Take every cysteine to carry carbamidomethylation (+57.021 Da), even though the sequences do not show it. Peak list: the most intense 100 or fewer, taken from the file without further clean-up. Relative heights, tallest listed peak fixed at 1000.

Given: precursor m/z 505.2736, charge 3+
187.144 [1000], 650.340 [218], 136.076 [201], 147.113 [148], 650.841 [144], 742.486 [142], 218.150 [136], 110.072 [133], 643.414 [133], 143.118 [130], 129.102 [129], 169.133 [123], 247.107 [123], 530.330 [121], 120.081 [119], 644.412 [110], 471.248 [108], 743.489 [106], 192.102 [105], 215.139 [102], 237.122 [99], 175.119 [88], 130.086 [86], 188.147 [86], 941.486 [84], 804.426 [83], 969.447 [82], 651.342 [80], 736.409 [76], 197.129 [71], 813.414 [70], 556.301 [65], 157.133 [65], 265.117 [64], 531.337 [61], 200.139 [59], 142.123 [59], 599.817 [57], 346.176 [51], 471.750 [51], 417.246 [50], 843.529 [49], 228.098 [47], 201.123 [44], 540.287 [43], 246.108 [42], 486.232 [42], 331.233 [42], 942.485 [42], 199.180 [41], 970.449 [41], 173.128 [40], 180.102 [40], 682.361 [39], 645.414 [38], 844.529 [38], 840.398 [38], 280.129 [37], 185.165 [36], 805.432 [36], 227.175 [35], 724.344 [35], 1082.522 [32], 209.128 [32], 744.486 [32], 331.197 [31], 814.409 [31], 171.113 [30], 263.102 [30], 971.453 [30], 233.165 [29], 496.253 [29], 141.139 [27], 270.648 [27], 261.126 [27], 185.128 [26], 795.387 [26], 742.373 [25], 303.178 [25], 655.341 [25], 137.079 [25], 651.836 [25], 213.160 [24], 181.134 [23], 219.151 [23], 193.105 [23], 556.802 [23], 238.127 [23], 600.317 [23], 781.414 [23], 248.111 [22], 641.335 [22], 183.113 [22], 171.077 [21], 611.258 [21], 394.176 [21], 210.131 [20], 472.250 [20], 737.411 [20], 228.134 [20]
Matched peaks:
mz,ion
147.113,y1 +K
218.150,y2 +A
331.233,y3 +I
804.426,y7
941.486,y8 +H
471.248,y8^2
556.301,y10^2 +GI
599.817,y11^2 +S
650.340,y12^2 +T
215.139,b2 +TI
129.102,y1-H2O
130.086,y1-NH3
200.139,y2-H2O
201.123,y2-NH3
641.335,y12-H2O^2
197.129,b2-H2O
187.144,a2
143.118,int GI-CO
157.133,int AL-CO
171.113,int GI
185.128,int AL
228.098,int TSG-H2O
246.108,int TSG
110.072,immonium H
188.147,a2+i
219.151,y2+i
471.750,y8^2+i
472.250,y8^2+2i
556.802,y10^2+i
600.317,y11^2+i
650.841,y12^2+i
651.342,y12^2+2i
805.432,y7+i
942.485,y8+i
Best match: TITSGIHCALEIAK (confident)
PTMs: only the fixed ones; Calculated mass: 1512.7970 Da; Precursor error: +1.3 ppm; Intensity explained: 51%; Taxon: Homo sapiens; Measured neutral mass: 1512.799 Da

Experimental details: The material is from Homo sapiens. Conditions of this sample: material: peripheral blood mononuclear cell nuclear extract; treatment: none (nuclear proteome); extract: nuclear extract, FASP digest; method: label-free, SAX fractionation; fraction: SAX pH 11. The protein sample was treated with trypsin for digestion. The fragmentation method was HCD.